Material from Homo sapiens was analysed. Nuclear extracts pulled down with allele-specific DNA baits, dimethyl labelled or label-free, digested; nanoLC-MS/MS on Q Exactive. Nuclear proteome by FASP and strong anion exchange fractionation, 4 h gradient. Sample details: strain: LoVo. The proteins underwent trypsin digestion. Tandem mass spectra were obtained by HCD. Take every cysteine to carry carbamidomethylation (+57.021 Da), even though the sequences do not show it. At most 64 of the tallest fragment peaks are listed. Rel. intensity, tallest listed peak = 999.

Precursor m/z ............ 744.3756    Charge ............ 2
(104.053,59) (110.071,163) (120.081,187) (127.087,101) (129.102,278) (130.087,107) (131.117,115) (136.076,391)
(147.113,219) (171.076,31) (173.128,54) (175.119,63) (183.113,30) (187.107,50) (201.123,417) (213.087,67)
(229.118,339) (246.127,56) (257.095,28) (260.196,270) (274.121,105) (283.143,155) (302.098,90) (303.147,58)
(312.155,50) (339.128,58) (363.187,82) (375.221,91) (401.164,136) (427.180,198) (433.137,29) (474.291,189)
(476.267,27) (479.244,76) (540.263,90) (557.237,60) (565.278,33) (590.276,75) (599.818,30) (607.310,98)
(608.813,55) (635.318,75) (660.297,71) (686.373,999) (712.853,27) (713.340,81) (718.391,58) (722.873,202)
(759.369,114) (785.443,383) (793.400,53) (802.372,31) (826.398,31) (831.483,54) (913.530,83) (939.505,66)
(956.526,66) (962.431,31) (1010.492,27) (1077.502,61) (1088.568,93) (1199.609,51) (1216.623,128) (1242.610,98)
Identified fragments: 686.37 = y6 | 785.44 = y7 | 129.10 = y1-H2O | 260.20 = y2 | 147.11 = y1 | 427.18 = PDVD internal | 474.29 = y4 | 1216.62 = y11 | 130.09 = y1-NH3 | 375.22 = y3 | 540.26 = PDVDI internal | 302.10 = EGD internal | 913.53 = y8 | 104.05 = immonium M | 608.81 = y11++ | 1199.61 = y11-NH3 | 312.16 = VPD internal | 802.37 = b7 | 599.82 = y11-H2O++ | 433.14 = EGDM internal
Candidate peptides: {"(carb)-VEGDMKVPDVDIK": 0.98}
Formula: C63H106N16O23S
Precursor error: +1.9 ppm
Backbone bonds with an ion: 8 of 12
Source protein: Neuroblast differentiation-associated protein AHNAK (AHNAK, Q09666)
Organism: Homo sapiens
Measured neutral mass: 1486.737 Da